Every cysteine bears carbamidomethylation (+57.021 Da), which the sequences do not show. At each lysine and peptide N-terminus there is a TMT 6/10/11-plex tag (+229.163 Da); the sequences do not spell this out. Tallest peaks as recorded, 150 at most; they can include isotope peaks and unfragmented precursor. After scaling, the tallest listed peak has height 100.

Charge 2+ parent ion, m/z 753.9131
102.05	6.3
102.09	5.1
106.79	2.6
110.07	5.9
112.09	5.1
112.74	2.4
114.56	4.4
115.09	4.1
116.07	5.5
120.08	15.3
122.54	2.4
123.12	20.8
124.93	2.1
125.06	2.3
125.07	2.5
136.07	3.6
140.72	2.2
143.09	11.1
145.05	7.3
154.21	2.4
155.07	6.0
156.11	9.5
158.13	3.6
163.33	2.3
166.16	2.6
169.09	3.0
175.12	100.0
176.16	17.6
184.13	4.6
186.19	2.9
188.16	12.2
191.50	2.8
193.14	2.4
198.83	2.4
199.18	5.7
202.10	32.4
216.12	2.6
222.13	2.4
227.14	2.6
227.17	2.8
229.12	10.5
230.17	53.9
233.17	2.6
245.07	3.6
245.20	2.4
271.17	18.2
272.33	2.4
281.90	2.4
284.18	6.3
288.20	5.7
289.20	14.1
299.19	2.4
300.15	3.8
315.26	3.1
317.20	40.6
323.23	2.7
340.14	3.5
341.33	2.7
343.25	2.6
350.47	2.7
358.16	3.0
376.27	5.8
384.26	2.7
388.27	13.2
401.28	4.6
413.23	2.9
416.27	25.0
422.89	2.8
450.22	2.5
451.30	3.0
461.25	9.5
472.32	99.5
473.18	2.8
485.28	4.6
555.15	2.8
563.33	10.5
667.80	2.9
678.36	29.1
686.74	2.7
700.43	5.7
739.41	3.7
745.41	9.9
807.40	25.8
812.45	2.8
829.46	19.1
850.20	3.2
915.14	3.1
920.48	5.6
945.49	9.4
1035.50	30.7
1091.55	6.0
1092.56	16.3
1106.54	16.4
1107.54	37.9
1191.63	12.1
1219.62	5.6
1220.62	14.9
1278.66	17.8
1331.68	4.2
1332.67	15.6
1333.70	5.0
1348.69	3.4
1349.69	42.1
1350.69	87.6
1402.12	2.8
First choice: SVFDELDALIR
Probability correct: 0.90
Mods: only the fixed ones
Elemental formula: C65[13C]4H112N15[15N]O21
Precursor error: -11.7 ppm
Bonds covered: 10 of 10
Taxon: Nematostella vectensis
Neutral mass: 1505.812 Da
Stretches of unproven order: none
Peaks accounted for: 175.12 (y1+) | 288.20 (y2+) | 401.28 (y3+) | 472.32 (y4+) | 700.43 (y6+) | 829.46 (y7+) | 1091.55 (y9+) | 317.20 (b1+) | 416.27 (b2+) | 563.33 (b3+) | 678.36 (b4+) | 807.40 (b5+) | 920.48 (b6+) | 1035.50 (b7+) | 1106.54 (b8+) | 1219.62 (b9+) | 271.17 (y2-NH3+) | 384.26 (y3-NH3+) | 289.20 (a1+) | 388.27 (a2+) | 1191.63 (a9+) | 745.41 (p-NH3++) | 199.18 (internal-LI-CO) | 227.17 (internal-LI) | 229.12 (internal-LD) | 245.07 (internal-DE) | 300.15 (internal-LDA) | 340.14 (internal-DEL-H2O) | 358.16 (internal-DEL) | 413.23 (internal-LDAL) | 473.18 (internal-DELD) | 102.05 (imm(E)) | 112.09 (imm(R-NH3)) | 120.08 (imm(F)) | 230.17 (tag ion)

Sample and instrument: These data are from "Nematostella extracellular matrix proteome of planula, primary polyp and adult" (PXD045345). The sample comes from Nematostella vectensis. Conditions of this sample: material: decellularized mesoglea (extracellular matrix). Digestion protease: trypsin. Mass spectrometer used: Q Exactive.